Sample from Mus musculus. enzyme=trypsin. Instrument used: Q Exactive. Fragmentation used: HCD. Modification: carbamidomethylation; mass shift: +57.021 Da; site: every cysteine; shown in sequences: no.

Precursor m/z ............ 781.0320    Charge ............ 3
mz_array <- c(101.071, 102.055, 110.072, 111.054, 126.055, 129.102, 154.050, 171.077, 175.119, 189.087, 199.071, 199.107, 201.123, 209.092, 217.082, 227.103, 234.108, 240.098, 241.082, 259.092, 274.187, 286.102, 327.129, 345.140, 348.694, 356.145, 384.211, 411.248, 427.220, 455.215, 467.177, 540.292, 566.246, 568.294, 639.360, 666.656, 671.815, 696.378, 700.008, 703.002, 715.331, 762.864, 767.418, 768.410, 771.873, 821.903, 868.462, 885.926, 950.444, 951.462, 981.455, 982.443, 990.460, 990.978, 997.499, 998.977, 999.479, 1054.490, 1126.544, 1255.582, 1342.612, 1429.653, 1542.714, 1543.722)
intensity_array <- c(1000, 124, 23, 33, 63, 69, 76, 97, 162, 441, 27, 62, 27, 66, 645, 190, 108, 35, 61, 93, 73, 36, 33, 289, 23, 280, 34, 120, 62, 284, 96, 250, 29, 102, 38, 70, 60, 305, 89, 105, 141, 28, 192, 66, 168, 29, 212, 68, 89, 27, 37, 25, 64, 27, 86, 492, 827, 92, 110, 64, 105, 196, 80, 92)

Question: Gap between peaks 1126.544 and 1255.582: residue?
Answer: Gap of 129.038 observed, consistent with residue mass 129.043 for glutamate (E).

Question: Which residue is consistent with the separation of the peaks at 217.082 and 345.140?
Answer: Spacing 128.058 -> glutamine (Q), residue mass 128.059.

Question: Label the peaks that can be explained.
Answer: y1 = 175.119, y2 = 274.187, y3 = 411.248, y4 = 540.292, y5 = 639.360, y6 = 696.378, y6^2 = 348.694, y7 = 767.418, y7^2 = 384.211, y8 = 868.462, y9 = 997.499, y10 = 1126.544, y11 = 1255.582, y12 = 1342.612, y12^2 = 671.815, y13 = 1429.653, y13^2 = 715.331, y14 = 1542.714, y14^2 = 771.873, y16^2 = 885.926, y17^2 = 950.444, y18^2 = 998.977, b2 = 217.082, b3 = 345.140, b9 = 999.479, y14-H2O^2 = 762.864, y18-NH3^2 = 990.460, y19-NH3^2 = 1054.490, b2-H2O = 199.071, b3-H2O = 327.129, b9-H2O = 981.455, b9-NH3 = 982.443, a2 = 189.087, PE-CO internal = 199.107, LS internal = 201.123, PE-H2O internal = 209.092, PE internal = 227.103, EE-H2O internal = 241.082, EE internal = 259.092, PEE internal = 356.145, PEEV internal = 455.215, PEEVL internal = 568.294, imm Q = 101.071, imm E = 102.055, imm H = 110.072, y14 13C = 1543.722

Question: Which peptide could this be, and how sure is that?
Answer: SEQPEEVLSSEEETAGVEHVR
Confidence: firm, 99%

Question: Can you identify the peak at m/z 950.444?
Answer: That's y17^2 at m/z 950.444, in other words the last 17 residues (EEVLSSEEETAGVEHVR), charge 2+.

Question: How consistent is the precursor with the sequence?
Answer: Referenced to the computed m/z of 781.0312, the error is +1.0 ppm.

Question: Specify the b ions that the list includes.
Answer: b2, b3 and b9.